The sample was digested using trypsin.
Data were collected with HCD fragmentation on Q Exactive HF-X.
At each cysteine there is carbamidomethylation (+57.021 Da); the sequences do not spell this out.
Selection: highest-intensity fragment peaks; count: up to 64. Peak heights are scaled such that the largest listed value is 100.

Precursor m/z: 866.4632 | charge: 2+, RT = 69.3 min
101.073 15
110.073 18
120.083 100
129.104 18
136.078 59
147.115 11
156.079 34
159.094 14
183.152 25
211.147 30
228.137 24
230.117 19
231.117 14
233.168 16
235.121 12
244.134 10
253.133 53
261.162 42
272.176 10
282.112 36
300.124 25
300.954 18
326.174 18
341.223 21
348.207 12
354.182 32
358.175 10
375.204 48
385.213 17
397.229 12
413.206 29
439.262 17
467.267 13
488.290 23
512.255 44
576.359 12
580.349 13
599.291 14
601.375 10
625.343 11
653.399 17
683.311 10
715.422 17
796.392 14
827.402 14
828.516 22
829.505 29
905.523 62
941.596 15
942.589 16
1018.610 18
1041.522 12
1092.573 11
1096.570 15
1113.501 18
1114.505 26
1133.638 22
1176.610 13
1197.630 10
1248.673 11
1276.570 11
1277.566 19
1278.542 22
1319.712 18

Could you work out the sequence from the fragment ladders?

The 2+ precursor ion, m/z 866.4632, has neutral mass 1730.912 Da.

y ions in order from the C-terminus, measured from water plus a proton (19.018):
y1 156.079: +137.061 = H
y2 253.133: +97.054 = P
y3 354.182: +101.049 = T
y4 467.267: +113.085 = L/I
y5 580.349: +113.082 = L/I
y? 905.523: +325.174 = a gap (residues unknown)
y? 1018.610: +113.087 = L/I
y? 1133.638: +115.028 = D
y? 1319.712: +186.074 = W
MH+ minus the last y ion: 412.21 = a gap (residues unknown)

b ladder (N-terminus first), start = proton (1.007):
b? 300.124: +299.117 = a gap (residues unknown)
b? 413.206: +113.082 = L/I
b? 599.291: +186.085 = W
b? 827.402: +228.111 = possibly D + L/I, or E + V, or M + P

So far the sequence reads [299.117 Da]LWDL[325.174 Da]LLTPH, with masses in place of the unread parts. L is written for L/I.

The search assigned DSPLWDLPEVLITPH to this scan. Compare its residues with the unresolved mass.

The gap of 299.117 is DSP, calculated 299.112.
The gap of 325.174 is PEV, calculated 325.164.
Whole peptide: calculated 1730.888 Da, measured 1730.912.

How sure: 0.99
Peak labels: y1 (156.079) | y2 (253.133) | y3 (354.182) | y4 (467.267) | y5 (580.349) | y8 (905.523) | y9 (1018.610) | y10 (1133.638) | y11 (1319.712) | b3 (300.124) | b4 (413.206) | b5 (599.291) | b7 (827.402) | y2-H2O (235.121) | b3-H2O (282.112) | a4 (385.213) | DLP internal (326.174) | PLW internal (397.229) | LPEV internal (439.262) | PLWD internal (512.255) | PLWDL internal (625.343) | PEVLIT internal (653.399) | imm. H (110.073) | imm. W (159.094)